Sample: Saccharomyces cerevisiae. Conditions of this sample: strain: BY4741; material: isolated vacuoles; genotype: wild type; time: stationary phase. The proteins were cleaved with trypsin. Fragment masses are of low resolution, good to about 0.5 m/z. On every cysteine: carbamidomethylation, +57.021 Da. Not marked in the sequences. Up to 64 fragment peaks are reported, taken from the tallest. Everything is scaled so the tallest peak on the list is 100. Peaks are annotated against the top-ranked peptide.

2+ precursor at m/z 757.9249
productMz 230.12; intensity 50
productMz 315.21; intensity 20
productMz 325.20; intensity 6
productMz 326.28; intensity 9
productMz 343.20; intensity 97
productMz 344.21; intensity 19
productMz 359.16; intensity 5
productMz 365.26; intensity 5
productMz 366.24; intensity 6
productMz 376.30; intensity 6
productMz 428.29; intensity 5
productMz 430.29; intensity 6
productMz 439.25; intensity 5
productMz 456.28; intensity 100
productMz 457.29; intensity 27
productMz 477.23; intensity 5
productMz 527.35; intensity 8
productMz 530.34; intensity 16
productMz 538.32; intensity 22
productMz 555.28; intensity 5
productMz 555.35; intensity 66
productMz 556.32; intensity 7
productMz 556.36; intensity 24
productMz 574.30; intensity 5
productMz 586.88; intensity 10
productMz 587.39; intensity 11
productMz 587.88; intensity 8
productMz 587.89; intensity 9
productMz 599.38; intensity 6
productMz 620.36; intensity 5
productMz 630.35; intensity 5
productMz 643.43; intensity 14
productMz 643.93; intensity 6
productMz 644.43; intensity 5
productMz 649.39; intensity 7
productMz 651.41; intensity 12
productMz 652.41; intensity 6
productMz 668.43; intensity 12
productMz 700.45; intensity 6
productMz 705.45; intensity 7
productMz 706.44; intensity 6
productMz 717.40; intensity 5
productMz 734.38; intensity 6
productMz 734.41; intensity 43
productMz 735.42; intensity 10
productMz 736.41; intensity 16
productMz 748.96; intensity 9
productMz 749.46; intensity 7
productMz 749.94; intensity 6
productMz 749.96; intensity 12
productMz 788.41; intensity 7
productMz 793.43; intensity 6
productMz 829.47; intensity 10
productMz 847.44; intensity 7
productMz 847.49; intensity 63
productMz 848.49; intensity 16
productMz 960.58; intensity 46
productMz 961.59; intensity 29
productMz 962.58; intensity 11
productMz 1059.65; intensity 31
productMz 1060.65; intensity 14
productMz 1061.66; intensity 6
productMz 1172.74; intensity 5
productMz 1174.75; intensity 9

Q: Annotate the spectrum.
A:
ion	m/z
b(2)	230.12
a(3)	315.21
b(3)-H2O	325.20
b(3)-NH3	326.28
b(3)	343.20
y(3)	376.30
a(4)	428.29
b(4)-NH3	439.25
b(4)	456.28
b(4) 13C	457.29
a(5)	527.35
y(9)++	530.34
b(5)-NH3	538.32
b(5)	555.35
b(5) 13C	556.32
y(10)++	586.88
y(5)	620.36
y(11)++	643.43
b(6)-NH3	651.41
b(6)-NH3 13C	652.41
b(6)	668.43
y(12)++	700.45
y(6)-NH3	717.40
y(6)	734.41
y(6) 13C	735.42
prec-H2O++	748.96
y(7)-H2O	829.47
y(7)	847.49
y(7) 13C	848.49
y(8)	960.58
y(8) 13C	961.59
y(9)	1059.65
y(9) 13C	1060.65
y(10)	1172.74

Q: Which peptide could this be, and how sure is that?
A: {"DNILVIINDETKK": "very strong, 99%"}

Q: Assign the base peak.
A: Peak at m/z 456.28, assigned b(4): the first 4 residues (DNIL), charge 1+.

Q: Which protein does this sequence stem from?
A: Vacuolar protein sorting-associated protein 41 (VPS41, P38959), residues 948 to 960.